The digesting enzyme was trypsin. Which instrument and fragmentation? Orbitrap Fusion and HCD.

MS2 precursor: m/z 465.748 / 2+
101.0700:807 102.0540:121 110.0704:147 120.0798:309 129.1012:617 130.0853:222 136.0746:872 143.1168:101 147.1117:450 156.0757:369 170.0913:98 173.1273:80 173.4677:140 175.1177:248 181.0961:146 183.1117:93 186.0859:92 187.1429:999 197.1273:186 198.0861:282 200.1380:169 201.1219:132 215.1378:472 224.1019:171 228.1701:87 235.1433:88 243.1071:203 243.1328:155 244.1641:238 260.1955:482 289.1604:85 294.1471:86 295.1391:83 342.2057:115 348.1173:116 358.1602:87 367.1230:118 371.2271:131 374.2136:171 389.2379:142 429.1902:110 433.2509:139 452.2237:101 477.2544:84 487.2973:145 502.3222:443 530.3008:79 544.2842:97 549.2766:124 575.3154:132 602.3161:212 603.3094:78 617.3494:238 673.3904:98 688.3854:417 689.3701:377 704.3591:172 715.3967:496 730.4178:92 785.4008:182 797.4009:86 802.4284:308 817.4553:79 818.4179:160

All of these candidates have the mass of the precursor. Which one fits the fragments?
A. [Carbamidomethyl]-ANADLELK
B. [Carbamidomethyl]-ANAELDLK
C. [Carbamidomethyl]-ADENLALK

Final answer: A, [Carbamidomethyl]-ANADLELK. The counts of b and y ions that match are 8 for A, 6 for B and 3 for C.

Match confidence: 90%
Ions assigned: 101.0700: a1, 102.0540: immonium E, 129.1012: y1-H2O, 130.0853: y1-NH3, 147.1117: y1, 243.1071: b2, 260.1955: y2, 358.1602: internal-DLE, 371.2271: y3-H2O, 389.2379: y3, 502.3222: y4, 617.3494: y5, 688.3854: y6, 785.4008: y7-NH3, 802.4284: y7